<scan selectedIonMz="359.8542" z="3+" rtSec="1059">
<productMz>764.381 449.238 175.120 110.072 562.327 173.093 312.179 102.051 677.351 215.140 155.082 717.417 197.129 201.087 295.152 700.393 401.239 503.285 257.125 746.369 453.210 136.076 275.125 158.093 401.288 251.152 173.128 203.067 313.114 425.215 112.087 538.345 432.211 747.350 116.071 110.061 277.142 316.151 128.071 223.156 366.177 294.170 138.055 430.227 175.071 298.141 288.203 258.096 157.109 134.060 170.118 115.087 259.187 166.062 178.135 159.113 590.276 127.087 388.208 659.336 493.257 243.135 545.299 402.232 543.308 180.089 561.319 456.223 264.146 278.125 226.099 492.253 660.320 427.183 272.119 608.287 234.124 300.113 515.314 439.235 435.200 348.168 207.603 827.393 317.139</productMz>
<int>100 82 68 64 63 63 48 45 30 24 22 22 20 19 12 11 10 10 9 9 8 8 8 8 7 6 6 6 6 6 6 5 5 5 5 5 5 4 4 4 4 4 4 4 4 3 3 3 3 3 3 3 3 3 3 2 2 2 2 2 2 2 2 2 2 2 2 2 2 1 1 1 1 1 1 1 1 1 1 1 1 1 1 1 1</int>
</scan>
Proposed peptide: AEISDLHHR [0.99]
Chemical formula: C45H72N16O15; Error: +4.1 ppm; Matched intensity: 71%; Cleavages seen: 7 of 8; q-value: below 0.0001; Measured neutral mass: 1076.541 Da
Ion assignments: 764.381 y6 | 449.238 y3 | 175.120 y1 | 110.072 Imm-H | 562.327 y4 | 173.093 a2 | 312.179 y2 | 677.351 y5 | 215.140 int EI-CO | 201.087 b2 | 295.152 y2-NH3 | 746.369 y6-H2O | 453.210 int SDLH | 275.125 int HH | 158.093 y1-NH3 | 251.152 int LH | 203.067 int SD | 112.087 Imm-R-NH3 | 432.211 y3-NH3 | 747.350 y6-NH3 | 316.151 int ISD | 223.156 int LH-CO | 366.177 int DLH | 294.170 y2-H2O | 430.227 y7-H2O++ | 175.071 int SD-CO | 298.141 int ISD-H2O | 157.109 y1-H2O | 388.208 int LHH | 659.336 y5-H2O | 243.135 int EI | 545.299 y4-NH3 | 660.320 y5-NH3 | 439.235 y7++

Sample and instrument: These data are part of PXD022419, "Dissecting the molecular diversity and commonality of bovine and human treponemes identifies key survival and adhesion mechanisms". The sample: material: cell pellet. The peptides result from digestion with trypsin. Spectra from Q Exactive.